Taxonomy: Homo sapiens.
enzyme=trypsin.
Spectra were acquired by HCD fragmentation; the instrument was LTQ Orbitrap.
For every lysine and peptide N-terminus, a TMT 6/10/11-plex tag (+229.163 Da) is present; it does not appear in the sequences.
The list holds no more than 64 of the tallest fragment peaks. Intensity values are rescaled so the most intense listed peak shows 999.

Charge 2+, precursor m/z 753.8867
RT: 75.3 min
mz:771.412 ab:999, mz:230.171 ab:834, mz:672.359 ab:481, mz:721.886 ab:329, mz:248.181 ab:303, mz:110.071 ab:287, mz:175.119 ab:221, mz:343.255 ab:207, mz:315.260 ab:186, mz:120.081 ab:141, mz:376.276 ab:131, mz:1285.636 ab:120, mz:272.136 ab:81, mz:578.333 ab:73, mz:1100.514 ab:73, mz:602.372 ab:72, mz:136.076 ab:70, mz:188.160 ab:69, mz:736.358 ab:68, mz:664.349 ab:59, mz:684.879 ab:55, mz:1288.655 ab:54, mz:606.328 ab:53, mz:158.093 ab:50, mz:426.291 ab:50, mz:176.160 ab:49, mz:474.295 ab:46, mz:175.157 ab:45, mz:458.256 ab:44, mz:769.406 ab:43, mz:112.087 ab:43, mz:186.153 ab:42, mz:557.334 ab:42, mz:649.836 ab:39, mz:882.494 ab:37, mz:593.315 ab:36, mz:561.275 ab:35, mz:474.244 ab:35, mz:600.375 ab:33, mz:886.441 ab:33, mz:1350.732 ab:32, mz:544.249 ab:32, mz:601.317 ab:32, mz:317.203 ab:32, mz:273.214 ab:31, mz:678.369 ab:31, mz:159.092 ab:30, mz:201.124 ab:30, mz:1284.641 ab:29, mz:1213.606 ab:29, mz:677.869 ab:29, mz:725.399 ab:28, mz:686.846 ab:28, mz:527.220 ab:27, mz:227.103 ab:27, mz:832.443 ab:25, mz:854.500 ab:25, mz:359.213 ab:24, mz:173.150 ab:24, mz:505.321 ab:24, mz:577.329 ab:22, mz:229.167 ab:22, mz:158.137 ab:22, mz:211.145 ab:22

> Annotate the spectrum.
Imm-R-NH3: 112.09
y(1)-NH3: 158.09
y(1): 175.12
cleaved tag: 230.17
y(2)-NH3: 272.14
a(1): 315.26
b(1): 343.26
y(4): 474.24
b(2): 474.30
y(5)-NH3: 544.25
b(3)-CH4SO: 557.33
y(5): 561.28
b(4)-CH4SO: 672.36
prec-CH4SO^2+: 721.89
b(4): 736.36
y(7): 771.41
b(6)-CH4SO: 882.49
y(8): 886.44
y(10)-CH4SO: 1100.51

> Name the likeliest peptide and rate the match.
* LMM[+15.9949]DPLSGQNR | 98%

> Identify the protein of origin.
Heterogeneous nuclear ribonucleoprotein R (HNRNPR, O43390), residues 196 to 206.

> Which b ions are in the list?
b1, b2 and b4.